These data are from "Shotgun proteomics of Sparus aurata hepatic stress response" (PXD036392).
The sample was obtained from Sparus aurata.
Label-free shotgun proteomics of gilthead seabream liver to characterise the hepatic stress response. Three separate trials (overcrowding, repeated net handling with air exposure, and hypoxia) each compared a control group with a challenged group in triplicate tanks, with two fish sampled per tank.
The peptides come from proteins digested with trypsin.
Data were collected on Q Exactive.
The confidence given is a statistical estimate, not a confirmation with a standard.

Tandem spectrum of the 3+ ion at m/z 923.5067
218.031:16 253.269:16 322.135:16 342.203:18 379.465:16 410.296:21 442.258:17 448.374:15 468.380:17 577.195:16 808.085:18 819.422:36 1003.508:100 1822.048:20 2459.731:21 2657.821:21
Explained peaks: 819.422 -> y7, 1003.508 -> y9 +PS, 342.203 -> b3 +LID
Best candidate: LIDLVDITLPLMVDTLPSPFGEEIK 60%
Precursor neutral mass: 2767.498 Da